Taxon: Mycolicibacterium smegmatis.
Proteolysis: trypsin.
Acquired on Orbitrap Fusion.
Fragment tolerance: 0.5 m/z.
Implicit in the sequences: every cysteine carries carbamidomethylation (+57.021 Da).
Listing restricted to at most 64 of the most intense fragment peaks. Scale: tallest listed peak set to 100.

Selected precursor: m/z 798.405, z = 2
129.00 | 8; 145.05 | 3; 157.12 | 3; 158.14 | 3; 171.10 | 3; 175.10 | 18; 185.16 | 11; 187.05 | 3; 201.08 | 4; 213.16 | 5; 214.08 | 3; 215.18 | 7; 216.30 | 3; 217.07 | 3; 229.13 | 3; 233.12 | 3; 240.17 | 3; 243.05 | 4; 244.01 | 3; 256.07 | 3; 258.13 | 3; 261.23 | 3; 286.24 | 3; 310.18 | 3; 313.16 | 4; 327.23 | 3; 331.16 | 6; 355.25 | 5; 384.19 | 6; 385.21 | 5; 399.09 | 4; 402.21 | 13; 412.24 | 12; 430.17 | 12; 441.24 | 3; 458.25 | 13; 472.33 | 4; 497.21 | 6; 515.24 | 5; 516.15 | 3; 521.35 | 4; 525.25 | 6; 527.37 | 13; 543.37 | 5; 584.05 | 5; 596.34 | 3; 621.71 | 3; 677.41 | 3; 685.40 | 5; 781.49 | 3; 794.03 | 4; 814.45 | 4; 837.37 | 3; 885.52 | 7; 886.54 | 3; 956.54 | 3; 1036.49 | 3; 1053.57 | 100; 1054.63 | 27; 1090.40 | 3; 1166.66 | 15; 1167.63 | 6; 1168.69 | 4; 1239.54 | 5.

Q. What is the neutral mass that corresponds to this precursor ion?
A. The calculation (m/z − 1.00728) × 2 returns 1594.795 Da.

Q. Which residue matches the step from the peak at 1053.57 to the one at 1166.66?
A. gap=113.09; residue=leucine or isoleucine (L/I); residue mass=113.08

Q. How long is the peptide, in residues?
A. The peptide is 16 residues long.

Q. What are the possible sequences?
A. GSEGVIPAAEQVPGER
Match confidence: 0.99

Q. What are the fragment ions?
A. 175.10: y1; 458.25: y4; 685.40: y6; 814.45: y7; 885.52: y8; 956.54: y9; 1053.57: y10; 527.37: y10++; 1166.66: y11; 145.05: b2; 331.16: b4; 430.17: b5; 543.37: b6; 157.12: y1-H2O; 286.24: y2-H2O; 441.24: y4-NH3; 1036.49: y10-NH3; 256.07: b3-H2O; 313.16: b4-H2O; 412.24: b5-H2O; 525.25: b6-H2O; 402.21: a5; 515.24: a6; 886.54: y8 iso1; 1054.63: y10 iso1; 1167.63: y11 iso1

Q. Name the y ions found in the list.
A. y1, y4, y6, y7, y8, y9, y10 and y11.

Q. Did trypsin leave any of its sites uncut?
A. The peptide contains none.